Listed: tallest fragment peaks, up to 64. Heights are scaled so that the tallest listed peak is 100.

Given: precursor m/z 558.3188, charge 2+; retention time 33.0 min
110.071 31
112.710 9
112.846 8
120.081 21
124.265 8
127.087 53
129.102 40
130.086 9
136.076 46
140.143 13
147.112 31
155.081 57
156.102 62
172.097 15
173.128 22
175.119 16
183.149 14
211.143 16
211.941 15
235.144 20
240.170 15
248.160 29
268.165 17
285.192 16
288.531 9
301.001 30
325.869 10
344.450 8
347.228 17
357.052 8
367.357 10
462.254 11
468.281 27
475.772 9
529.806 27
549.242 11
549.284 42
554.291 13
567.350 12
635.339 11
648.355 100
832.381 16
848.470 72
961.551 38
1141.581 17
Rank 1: GPLK[Lactyl]VSDVTK
Reliability: probable
Mods: lactylation on K4 | Formula: C49H86N12O17 | Intensity explained: 58% | Backbone bonds with an ion: 9 of 9 | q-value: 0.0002 | Residues whose order the peaks leave open: none
Assignments:
110.071 31 none
112.710 9 none
112.846 8 none
120.081 21 none
124.265 8 none
127.087 53 a2
129.102 40 y1-H2O
130.086 9 y1-NH3
136.076 46 none
140.143 13 none
147.112 31 y1
155.081 57 b2
156.102 62 none
172.097 15 none
173.128 22 none
175.119 16 none
183.149 14 internal PL-CO
211.143 16 internal PL
211.941 15 none
235.144 20 none
240.170 15 a3
248.160 29 y2
268.165 17 b3
285.192 16 none
288.531 9 none
301.001 30 none
325.869 10 none
344.450 8 none
347.228 17 y3
357.052 8 none
367.357 10 none
462.254 11 y4
468.281 27 b4
475.772 9 none
529.806 27 y9++
549.242 11 none
549.284 42 y5
554.291 13 none
567.350 12 b5
635.339 11 none
648.355 100 y6
832.381 16 none
848.470 72 y7
961.551 38 y8
1141.581 17 none

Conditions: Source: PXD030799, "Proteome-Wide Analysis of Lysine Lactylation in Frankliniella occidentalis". The sample analysed here came from Frankliniella sp. BIOUG14947-G11. Sample details: material: whole insect; extract: anti-lactyllysine immunoaffinity enrichment. Digestion enzyme: trypsin. Fragmentation: HCD; instrument: Q Exactive HF.